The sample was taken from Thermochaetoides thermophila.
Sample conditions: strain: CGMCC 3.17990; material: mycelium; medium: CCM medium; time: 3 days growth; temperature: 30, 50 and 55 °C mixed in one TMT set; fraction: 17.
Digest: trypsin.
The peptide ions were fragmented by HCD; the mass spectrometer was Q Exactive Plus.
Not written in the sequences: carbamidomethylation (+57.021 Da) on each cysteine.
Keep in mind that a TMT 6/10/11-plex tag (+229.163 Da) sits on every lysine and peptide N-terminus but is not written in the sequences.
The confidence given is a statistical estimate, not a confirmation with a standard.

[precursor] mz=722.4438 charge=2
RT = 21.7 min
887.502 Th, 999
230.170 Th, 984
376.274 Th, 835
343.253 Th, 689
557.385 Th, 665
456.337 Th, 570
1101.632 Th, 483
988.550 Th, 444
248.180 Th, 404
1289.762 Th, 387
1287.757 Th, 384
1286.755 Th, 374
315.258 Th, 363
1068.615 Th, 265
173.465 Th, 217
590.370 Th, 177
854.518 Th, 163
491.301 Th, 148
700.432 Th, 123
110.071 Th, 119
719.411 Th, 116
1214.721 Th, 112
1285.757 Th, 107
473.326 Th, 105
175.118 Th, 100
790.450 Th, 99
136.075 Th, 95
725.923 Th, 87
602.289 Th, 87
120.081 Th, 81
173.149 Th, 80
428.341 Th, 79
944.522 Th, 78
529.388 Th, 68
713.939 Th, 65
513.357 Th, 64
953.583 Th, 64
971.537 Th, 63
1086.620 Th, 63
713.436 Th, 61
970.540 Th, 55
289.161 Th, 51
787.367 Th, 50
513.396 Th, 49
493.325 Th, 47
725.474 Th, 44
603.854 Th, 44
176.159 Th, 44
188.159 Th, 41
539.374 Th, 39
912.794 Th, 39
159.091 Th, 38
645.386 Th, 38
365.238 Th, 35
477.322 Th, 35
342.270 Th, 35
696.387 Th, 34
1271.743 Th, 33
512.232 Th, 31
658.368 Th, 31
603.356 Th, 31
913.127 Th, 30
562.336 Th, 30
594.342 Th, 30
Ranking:
1. IITPAEVDK (prob. 99%)
Mods: only the fixed ones | Molecular formula: C60[13C]8H116N12[15N]2O19 | Calculated mass: 1442.8750 Da | Precursor error: -1.4 ppm | Cleavages seen: 8 of 8 | Source protein: COP9 signalosome complex subunit 4 (CTHT_0003680, G0RZP3) | Order not fixed by the main ion series: none
Identified fragments:
cleaved tag	230.17
a1	315.26
b1	343.25
y1	376.27
a2	428.34
b2	456.34
y2	491.30
internal-PAEVD	512.23
a3	529.39
b3-H2O	539.37
b3	557.39
y3	590.37
precursor-H2O^2	713.44
precursor-H2O^2 isotope	713.94
y4	719.41
b5	725.47
y5	790.45
b6	854.52
y6	887.50
b7	953.58
y7-H2O	970.54
y7-H2O isotope	971.54
y7	988.55
b8	1068.62
y8	1101.63